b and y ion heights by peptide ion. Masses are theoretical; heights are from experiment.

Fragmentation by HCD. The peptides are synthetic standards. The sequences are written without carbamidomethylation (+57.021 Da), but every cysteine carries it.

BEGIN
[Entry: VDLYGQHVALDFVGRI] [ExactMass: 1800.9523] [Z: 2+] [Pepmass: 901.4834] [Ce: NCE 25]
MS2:
794.436 | 100.0 [y14²⁺];
890.509 | 66.0 [y8];
912.457 | 47.0 [b8];
1126.637 | 39.0 [y10];
737.894 | 36.0 [y13²⁺];
591.361 | 34.0 [y5];
989.578 | 28.0 [y9];
813.389 | 27.0 [b7];
1211.605 | 24.0 [b11];
656.362 | 23.0 [y12²⁺];
835.936 | 21.0 [b15²⁺];
1311.717 | 21.0 [y12];
345.224 | 20.0 [y3];
819.472 | 18.0 [y7];
706.388 | 17.0 [y6];
328.187 | 15.0 [b3];
983.495 | 15.0 [b9];
1096.579 | 14.0 [b10];
563.822 | 11.0 [y10²⁺];
676.330 | 11.0 [b6];
851.949 | 9.0 [y15²⁺];
1457.742 | 8.0 [b13];
444.293 | 6.0 [y4];
729.375 | 6.0 [b13²⁺];
491.250 | 5.0 [b4];
1254.695 | 5.0 [y11];
1358.674 | 5.0 [b12];
215.103 | 4.0 [b2]
END

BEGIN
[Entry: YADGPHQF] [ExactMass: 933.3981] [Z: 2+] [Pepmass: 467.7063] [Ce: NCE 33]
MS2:
771.342 | 100.0 [y7];
585.278 | 92.0 [y5];
700.305 | 85.0 [y6];
166.086 | 65.0 [y1];
431.204 | 57.0 [y3];
235.108 | 48.0 [b2];
528.257 | 30.0 [y4];
294.145 | 16.0 [y2];
641.268 | 11.0 [b6]
END

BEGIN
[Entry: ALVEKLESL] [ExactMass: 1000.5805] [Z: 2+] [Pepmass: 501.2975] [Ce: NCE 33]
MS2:
185.128 | 100.0 [b2];
817.467 | 70.0 [y7];
718.398 | 62.0 [y6];
589.356 | 45.0 [y5];
219.134 | 34.0 [y2];
132.102 | 27.0 [y1];
284.197 | 10.0 [b3];
409.237 | 7.0 [y7²⁺];
654.419 | 7.0 [b6];
783.461 | 7.0 [b7];
413.239 | 6.0 [b4];
461.261 | 5.0 [y4];
870.493 | 4.0 [b8];
348.177 | 2.0 [y3];
541.334 | 2.0 [b5];
930.551 | 2.0 [y8]
END

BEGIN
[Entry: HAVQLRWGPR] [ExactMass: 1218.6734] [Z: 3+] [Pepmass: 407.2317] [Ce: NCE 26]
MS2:
541.815 | 100.0 [y9²⁺];
506.296 | 52.0 [y8²⁺];
209.103 | 12.0 [b2];
515.273 | 6.0 [y4];
272.172 | 5.0 [y2];
456.762 | 4.0 [y7²⁺];
474.762 | 4.0 [b8²⁺];
175.119 | 3.0 [y1];
329.193 | 3.0 [y3];
353.211 | 3.0 [b6²⁺];
436.230 | 3.0 [b4];
549.314 | 1.0 [b5]
END

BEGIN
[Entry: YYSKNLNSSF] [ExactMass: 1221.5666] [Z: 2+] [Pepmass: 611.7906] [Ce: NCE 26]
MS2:
896.447 | 100.0 [y8];
166.086 | 39.0 [y1];
253.118 | 37.0 [y2];
327.134 | 31.0 [b2];
883.431 | 19.0 [b7];
970.463 | 19.0 [b8];
1059.510 | 18.0 [y9];
1057.495 | 14.0 [b9];
769.388 | 13.0 [b6];
485.735 | 8.0 [b8²⁺];
809.415 | 8.0 [y7];
340.150 | 7.0 [y3];
442.219 | 5.0 [b7²⁺];
414.166 | 4.0 [b3];
454.193 | 4.0 [y4];
529.251 | 4.0 [b9²⁺];
656.304 | 4.0 [b5]
END

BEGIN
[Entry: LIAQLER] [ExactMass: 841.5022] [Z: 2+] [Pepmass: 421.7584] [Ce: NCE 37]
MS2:
616.341 | 100.0 [y5];
175.119 | 38.0 [y1];
729.425 | 15.0 [y6];
227.175 | 13.0 [b2];
417.246 | 11.0 [y3];
545.304 | 11.0 [y4];
304.162 | 5.0 [y2]
END

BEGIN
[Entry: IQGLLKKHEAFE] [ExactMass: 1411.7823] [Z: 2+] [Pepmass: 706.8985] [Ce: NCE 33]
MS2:
299.171 | 100.0 [b3];
242.150 | 78.0 [b2];
1171.647 | 73.0 [y10];
632.267 | 47.0 [y5];
295.129 | 46.0 [y2];
586.327 | 42.0 [y10²⁺];
650.356 | 41.0 [y11²⁺];
1001.541 | 37.0 [y8];
760.362 | 36.0 [y6];
888.457 | 35.0 [y7];
559.838 | 34.0 [b10²⁺];
633.372 | 32.0 [b11²⁺];
412.255 | 31.0 [b4];
148.060 | 18.0 [y1];
524.319 | 14.0 [b9²⁺];
525.340 | 8.0 [b5];
1114.625 | 8.0 [y9];
1118.668 | 8.0 [b10];
781.529 | 7.0 [b7];
1047.631 | 7.0 [b9];
501.274 | 6.0 [y8²⁺];
557.816 | 6.0 [y9²⁺];
366.166 | 5.0 [y3];
495.209 | 3.0 [y4];
444.732 | 2.0 [y7²⁺];
653.434 | 2.0 [b6];
918.588 | 2.0 [b8]
END

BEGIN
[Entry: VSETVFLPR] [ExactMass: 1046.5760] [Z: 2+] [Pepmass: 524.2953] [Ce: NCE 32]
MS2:
532.324 | 100.0 [y4];
732.440 | 72.0 [y6];
948.515 | 66.0 [y8];
861.483 | 55.0 [y7];
631.393 | 45.0 [y5];
272.172 | 29.0 [y2];
385.256 | 23.0 [y3];
187.108 | 19.0 [b2];
417.198 | 10.0 [b4];
175.119 | 6.0 [y1];
316.150 | 4.0 [b3]
END

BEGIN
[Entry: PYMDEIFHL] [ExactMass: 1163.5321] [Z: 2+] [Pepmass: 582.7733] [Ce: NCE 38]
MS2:
269.161 | 100.0 [y2];
261.123 | 35.0 [b2];
416.229 | 32.0 [y3];
636.233 | 15.0 [b5];
507.191 | 14.0 [b4];
904.423 | 14.0 [y7];
1067.487 | 8.0 [y8];
529.313 | 6.0 [y4];
132.102 | 5.0 [y1];
658.356 | 5.0 [y5];
749.317 | 5.0 [b6];
392.164 | 4.0 [b3]
END